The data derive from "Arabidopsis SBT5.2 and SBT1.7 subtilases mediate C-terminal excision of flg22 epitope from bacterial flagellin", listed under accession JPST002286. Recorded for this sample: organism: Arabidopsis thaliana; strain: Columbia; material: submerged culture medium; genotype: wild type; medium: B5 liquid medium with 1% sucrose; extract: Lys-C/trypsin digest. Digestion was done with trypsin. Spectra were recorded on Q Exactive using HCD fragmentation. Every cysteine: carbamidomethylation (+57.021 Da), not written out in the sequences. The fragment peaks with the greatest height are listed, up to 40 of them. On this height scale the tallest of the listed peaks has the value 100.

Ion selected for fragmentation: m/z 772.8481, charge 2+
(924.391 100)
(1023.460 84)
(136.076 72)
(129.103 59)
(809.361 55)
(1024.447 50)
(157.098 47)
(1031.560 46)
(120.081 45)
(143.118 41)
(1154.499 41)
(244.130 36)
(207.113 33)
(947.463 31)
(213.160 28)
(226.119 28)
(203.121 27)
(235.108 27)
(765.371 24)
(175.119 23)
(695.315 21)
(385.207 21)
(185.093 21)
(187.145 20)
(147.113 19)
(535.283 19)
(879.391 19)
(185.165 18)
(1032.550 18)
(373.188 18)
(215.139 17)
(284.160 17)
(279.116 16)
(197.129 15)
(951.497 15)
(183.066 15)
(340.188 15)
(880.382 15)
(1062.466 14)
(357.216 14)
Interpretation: GVSFMVDNCSTTAR (99%)
Formula: C62H101N19O23S2
Mass error: +3.7 ppm
Explained intensity: 52%
Annotated peaks: 175.12 y1+, 535.28 y5+, 695.32 y6+, 809.36 y7+, 924.39 y8+, 1023.46 y9+, 1154.50 y10+, 157.10 b2+, 244.13 b3+, 226.12 b3-H2O+, 373.19 b4-H2O+, 129.10 a2+, 207.11 internal SF-CO, 235.11 internal SF, 279.12 internal FM, 120.08 imm(F)